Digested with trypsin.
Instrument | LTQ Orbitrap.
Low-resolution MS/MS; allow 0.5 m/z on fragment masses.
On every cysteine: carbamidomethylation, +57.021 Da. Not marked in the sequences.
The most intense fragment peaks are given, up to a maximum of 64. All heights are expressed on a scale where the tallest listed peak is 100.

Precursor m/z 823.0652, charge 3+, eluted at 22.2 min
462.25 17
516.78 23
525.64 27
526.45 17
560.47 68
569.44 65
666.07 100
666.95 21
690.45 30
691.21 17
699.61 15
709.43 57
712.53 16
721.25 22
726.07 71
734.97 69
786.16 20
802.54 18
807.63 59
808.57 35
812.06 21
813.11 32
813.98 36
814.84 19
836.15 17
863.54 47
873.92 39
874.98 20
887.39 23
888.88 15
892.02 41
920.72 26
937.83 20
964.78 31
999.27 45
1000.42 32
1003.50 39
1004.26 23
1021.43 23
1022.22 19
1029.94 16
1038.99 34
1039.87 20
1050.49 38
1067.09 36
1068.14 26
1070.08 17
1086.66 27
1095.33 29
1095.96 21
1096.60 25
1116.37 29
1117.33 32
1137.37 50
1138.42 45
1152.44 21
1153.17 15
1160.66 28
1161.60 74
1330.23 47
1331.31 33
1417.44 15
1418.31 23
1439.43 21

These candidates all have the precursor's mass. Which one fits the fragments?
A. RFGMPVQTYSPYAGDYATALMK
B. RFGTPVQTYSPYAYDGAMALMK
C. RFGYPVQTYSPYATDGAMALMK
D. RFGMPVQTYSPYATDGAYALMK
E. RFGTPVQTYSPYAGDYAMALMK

The peptide is RFGTPVQTYSPYAYDGAMALMK (B).

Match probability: 0.99
Peak assignments: y4+ or b4+ 462.25 | b9++ 525.64 | b10++ 569.44 | y12++ 666.07 | b12++ 699.61 | y13++ 709.43 | y7+ 721.25 | b13++ 734.97 | b7+ 786.16 | y8+ 836.15 | b15++ 873.92 | b8+ 887.39 | b17++ 937.83 | y9+ 999.27 | y9+ isotope 1000.42 | y18++ or b18++ 1003.50 | b19-H2O++ 1029.94 | b19++ 1038.99 | b9+ 1050.49 | b20++ 1095.33 | b10+ 1137.37 | b10+ isotope 1138.42 | y12+ 1330.23 | y12+ isotope 1331.31 | y13+ 1417.44